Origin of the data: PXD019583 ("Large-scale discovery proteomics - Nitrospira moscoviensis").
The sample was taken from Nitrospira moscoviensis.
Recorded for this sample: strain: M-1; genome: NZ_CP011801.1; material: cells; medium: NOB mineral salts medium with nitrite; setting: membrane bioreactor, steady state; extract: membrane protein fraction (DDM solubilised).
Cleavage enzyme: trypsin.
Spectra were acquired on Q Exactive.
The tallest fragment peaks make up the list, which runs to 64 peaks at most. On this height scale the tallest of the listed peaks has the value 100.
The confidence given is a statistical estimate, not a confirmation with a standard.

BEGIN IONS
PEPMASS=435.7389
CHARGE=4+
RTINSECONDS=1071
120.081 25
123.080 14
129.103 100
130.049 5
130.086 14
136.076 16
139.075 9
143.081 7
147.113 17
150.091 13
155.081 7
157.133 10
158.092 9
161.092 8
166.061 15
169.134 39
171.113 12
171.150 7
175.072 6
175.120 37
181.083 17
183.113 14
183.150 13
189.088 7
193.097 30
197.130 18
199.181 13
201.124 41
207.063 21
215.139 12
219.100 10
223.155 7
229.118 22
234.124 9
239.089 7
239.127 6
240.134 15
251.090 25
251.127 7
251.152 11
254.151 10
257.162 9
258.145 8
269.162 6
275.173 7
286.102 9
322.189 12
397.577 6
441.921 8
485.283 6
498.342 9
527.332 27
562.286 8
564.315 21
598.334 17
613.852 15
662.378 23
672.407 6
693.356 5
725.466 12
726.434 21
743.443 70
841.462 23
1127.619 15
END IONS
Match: IDSTPVGTKDKYIFR (confidence 99%)
Theoretical neutral mass: 1738.9254 Da; Error: +0.6 ppm; From protein: DNA topoisomerase 1 (topA, A0A0K2G8P4); Location: 400-414; Organism: Nitrospira moscoviensis; Neutral mass: 1738.926 Da; Stretches of unproven order: I1-D2, S3-T4, G7-T8, Y12-I13
Peak assignments:
120.081	immonium F
136.076	immonium Y
158.092	y(1)-NH3
175.120	y(1)
201.124	a(2)
229.118	b(2)
240.134	internal-VGT-H2O
254.151	internal-PVG
258.145	internal-VGT
322.189	y(2)
441.921	y(11)+++
485.283	y(7)++
564.315	y(9)++
598.334	y(4)
613.852	y(10)++
662.378	y(11)++
726.434	y(5)
841.462	y(6)
1127.619	y(9)